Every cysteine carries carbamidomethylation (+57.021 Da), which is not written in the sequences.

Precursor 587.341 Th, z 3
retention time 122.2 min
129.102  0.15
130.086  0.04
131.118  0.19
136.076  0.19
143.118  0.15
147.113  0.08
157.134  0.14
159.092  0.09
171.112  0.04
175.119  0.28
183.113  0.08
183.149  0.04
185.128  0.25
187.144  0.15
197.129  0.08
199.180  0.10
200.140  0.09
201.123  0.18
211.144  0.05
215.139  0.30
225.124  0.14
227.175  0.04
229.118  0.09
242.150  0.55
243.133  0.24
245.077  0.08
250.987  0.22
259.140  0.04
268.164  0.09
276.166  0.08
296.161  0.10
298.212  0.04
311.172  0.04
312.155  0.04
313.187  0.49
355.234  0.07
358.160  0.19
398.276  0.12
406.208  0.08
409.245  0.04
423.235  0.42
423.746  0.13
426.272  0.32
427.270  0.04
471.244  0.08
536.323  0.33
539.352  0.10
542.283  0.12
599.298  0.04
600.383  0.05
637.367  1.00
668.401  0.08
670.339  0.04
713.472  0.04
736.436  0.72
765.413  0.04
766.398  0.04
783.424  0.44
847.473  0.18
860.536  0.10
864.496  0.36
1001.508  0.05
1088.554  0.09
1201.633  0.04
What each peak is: 157.134 [internal AI-CO], 175.119 [y1], 183.113 [internal VT-H2O], 185.128 [internal AI], 187.144 [internal TL-CO], 197.129 [internal TL-H2O], 199.180 [internal IL-CO], 201.123 [internal VT], 215.139 [internal TL], 225.124 [b2-NH3], 227.175 [internal IL], 229.118 [internal DI], 242.150 [b2], 243.133 [internal LE], 245.077 [internal ED], 259.140 [y2-NH3], 276.166 [y2], 296.161 [b3-NH3], 298.212 [internal AIL], 313.187 [b3], 358.160 [internal LED], 398.276 [a4], 406.208 [y3-NH3], 409.245 [b4-NH3], 423.235 [y3], 423.746 [y7-H2O^2+], 426.272 [b4], 471.244 [internal ILED], 536.323 [y4], 539.352 [b5], 637.367 [y5], 668.401 [b6], 736.436 [y6], 765.413 [b7-H2O], 766.398 [b7-NH3], 783.424 [b7], 847.473 [y7-NH3], 864.496 [y7]
Shortlist:
1) LQAILEDIQVTLFTR, probability 0.99
PTMs: none; Monoisotopic mass: 1758.9880 Da; Intensity explained: 79%; Bonds covered: 13 of 14; Source protein: Bifunctional glutamate/proline--tRNA ligase (EPRS1, P07814); Residues: 1401-1415

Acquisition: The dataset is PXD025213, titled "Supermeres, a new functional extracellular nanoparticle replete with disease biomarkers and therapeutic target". This one is from Homo sapiens. Enzyme used for proteolysis: trypsin. Which instrument and fragmentation? Q Exactive Plus and HCD.